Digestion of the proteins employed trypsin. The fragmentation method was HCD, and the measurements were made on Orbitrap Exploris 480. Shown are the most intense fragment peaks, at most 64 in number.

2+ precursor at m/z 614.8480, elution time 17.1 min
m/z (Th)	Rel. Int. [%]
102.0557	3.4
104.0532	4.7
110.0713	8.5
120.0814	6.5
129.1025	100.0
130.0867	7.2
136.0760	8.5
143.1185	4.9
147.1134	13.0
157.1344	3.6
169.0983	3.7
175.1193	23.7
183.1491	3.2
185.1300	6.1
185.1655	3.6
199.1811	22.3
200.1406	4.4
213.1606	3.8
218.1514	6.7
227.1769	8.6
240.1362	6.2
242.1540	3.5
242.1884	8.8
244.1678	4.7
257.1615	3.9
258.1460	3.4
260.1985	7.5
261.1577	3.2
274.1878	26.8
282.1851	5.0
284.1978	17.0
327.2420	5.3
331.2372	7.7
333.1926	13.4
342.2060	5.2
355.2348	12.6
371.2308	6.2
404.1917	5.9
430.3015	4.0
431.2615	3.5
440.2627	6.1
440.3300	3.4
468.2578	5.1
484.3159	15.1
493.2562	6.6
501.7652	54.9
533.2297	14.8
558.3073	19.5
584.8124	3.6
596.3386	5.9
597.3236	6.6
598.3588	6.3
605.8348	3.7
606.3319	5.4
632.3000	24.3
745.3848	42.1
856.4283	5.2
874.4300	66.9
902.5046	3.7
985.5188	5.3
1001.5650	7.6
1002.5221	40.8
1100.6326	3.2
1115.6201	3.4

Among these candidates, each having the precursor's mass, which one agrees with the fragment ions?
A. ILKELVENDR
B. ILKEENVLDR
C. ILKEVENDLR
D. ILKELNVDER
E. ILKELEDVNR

ILKELVENDR, candidate A. The b and y ion matches total 12 for A, 9 for B, 9 for C, 10 for D and 10 for E.

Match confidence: confident, 99%
Fragment ions:
y1+: 175.1193
y3+: 404.1917
y4+: 533.2297
y5+: 632.3000
y6+: 745.3848
y7+: 874.4300
y8+: 1002.5221
y8++: 501.7652
y9+: 1115.6201
y9++: 558.3073
b2+: 227.1769
b4+: 484.3159
y7-H2O+: 856.4283
y8-NH3++: 493.2562
a2+: 199.1811
p-NH3++: 606.3319
internal-LV-CO: 185.1655
internal-LV: 213.1606
internal-KE-H2O: 240.1362
internal-LK: 242.1884
internal-KE: 258.1460
internal-LKE: 371.2308
imm. E: 102.0557